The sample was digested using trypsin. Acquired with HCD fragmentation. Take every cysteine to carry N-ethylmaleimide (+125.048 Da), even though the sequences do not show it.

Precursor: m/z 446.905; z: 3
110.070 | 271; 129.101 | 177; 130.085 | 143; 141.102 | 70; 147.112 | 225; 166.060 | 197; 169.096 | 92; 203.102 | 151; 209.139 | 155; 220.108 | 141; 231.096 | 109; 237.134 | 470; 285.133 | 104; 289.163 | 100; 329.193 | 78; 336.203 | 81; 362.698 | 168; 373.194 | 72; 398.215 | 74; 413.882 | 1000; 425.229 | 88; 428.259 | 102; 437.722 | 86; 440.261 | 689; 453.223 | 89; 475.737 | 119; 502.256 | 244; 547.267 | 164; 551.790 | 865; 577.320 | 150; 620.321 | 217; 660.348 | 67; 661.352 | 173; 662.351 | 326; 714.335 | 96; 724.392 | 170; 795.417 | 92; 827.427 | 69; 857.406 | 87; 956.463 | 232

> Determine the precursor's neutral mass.
First m/z − 1.00728, then × 3: 1337.693 Da.

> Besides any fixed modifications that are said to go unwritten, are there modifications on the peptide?
No modifications to list.

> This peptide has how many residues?
11 amino acid residues.

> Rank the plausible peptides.
1) VHVVDRDEIEK, probability 99%

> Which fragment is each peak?
- imm(H), 110.07
- y(1)-H2O, 129.10
- y(1)-NH3, 130.09
- y(1), 147.11
- a(2), 209.14
- b(2), 237.13
- b(3), 336.20
- y(10)^3+, 413.88
- b(8)^2+, 475.74
- y(8)^2+, 502.26
- y(9)^2+, 551.79
- y(10)^2+, 620.32